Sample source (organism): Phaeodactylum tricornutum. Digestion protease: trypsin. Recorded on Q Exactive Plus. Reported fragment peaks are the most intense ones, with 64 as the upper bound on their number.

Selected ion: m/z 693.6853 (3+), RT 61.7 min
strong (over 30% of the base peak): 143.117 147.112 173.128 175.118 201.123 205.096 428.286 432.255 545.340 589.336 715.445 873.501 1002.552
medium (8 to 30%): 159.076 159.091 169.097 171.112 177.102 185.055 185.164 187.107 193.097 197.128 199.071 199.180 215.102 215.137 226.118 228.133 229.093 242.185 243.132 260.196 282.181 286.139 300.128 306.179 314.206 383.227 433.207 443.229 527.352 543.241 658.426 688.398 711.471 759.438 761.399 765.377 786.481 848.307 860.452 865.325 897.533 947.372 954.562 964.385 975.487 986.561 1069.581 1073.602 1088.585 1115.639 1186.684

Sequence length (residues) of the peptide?
Residue count: 20.

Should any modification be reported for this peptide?
Modifications to report: none.

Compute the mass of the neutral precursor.
2078.034 Da, the result of (m/z minus 1.00728) times 3.

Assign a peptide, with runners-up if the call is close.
{"VDYDGNSNVIESAGILGVTR": "very high"}

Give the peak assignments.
{"175.118": "y1", "432.255": "y4", "545.340": "y5", "658.426": "y6", "715.445": "y7", "786.481": "y8", "873.501": "y9", "1002.552": "y10", "1115.639": "y11", "215.102": "b2", "865.325": "b8", "964.385": "b9", "848.307": "b8-NH3", "947.372": "b9-NH3", "187.107": "a2"}
Probable co-eluting peptide: TVLSLNAVPTMLK [z=2] - y1 147.112, b2 201.123, y2 260.196, b3 314.206, y5 589.336, y7 759.438, y9 986.561, y10 1073.602, y11 1186.684